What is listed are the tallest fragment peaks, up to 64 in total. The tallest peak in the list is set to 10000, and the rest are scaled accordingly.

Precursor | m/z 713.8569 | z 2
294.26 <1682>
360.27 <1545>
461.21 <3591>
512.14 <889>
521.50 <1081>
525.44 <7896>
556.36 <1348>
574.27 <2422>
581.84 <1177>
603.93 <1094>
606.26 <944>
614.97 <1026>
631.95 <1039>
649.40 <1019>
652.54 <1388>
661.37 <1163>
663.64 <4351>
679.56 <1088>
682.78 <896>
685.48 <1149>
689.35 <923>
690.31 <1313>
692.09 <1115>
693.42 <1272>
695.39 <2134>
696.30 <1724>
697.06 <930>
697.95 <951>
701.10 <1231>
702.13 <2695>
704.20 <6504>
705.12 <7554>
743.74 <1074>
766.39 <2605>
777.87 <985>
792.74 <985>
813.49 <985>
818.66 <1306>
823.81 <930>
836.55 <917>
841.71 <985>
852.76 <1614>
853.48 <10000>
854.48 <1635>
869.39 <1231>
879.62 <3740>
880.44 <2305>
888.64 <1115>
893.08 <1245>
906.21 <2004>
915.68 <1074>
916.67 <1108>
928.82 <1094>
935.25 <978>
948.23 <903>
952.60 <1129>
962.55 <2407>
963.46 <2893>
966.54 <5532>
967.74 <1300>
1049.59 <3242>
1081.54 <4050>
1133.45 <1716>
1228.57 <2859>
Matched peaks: y2 +FK = 294.26, y6 = 766.39, y7 +S = 853.48, y8 +I = 966.54, y9 +D = 1081.54, y10 +F = 1228.57, y10^2+ = 614.97, y11^2+ +P = 663.64, b4 = 461.21, b5 +I = 574.27, b6 +S = 661.37, b10 = 1133.45, b5-H2O = 556.36, prec-H2O^2+ = 705.12, y7 isotope = 854.48
Putative peptide: TPFDISNMQVFK [very high, 99%]
Modified residues: none | Precursor error: +2.1 ppm | Share of listed intensity explained: 39% | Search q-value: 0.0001

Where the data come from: The study's record names Bathymodiolus thermophilus and Bathymodiolus azoricus. Recorded for this sample: material: gill tissue. For digestion, trypsin was used. Fragment masses are of low resolution, good to about 0.5 m/z.